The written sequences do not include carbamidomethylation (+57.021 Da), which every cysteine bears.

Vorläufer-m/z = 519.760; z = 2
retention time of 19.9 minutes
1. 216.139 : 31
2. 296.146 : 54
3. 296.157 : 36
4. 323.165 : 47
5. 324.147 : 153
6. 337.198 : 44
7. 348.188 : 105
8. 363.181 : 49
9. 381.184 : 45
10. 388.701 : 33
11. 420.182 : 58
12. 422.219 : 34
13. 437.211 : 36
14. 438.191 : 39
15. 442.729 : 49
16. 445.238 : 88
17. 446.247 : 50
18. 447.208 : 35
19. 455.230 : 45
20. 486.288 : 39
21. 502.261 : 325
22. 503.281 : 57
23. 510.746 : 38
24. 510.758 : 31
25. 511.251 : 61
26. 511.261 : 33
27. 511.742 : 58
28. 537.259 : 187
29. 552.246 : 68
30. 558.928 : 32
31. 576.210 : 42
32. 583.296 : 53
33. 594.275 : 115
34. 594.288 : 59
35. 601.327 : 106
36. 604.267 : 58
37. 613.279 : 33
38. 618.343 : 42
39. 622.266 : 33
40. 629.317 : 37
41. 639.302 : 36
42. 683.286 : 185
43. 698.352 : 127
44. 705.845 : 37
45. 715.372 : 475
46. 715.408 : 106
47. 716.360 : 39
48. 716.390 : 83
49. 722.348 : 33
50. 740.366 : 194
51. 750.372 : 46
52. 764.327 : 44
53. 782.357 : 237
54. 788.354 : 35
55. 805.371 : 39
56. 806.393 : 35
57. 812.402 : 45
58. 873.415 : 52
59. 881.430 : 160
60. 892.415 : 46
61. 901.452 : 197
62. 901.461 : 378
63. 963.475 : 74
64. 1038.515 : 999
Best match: HWNVGPNSK
Chance of being right: 99%
Modified residues: none | Monoisotopic mass: 1037.5043 Da | Explained intensity: 52% | Bond coverage: 8 of 8 | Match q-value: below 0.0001 | Observed mass: 1037.505 Da | Stretches of unproven order: none
Labelled peaks:
precursor 1038.515
y7 715.372
y5 502.261
y8 901.452
b4 537.259
b2 324.147
y7-NH3 698.352
b5 594.275
y6 601.327
y3 348.188
y4 445.238
precursor-NH3 2+ 511.251
b3-H2O 420.182
a2 296.146
b8 892.415
b3 438.191
b7 805.371
b7-NH3 788.354
precursor-H2O 2+ 13C 511.261
precursor-H2O 2+ 510.758

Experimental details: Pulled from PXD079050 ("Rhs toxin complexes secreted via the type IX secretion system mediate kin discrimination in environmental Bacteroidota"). organism=Chryseobacterium nematophagum. The sample: material: culture supernatant (secreted proteins); genotype: wild type; time: overnight culture; extract: TCA precipitation. Proteins were proteolysed with trypsin. Acquisition instrument: timsTOF HT.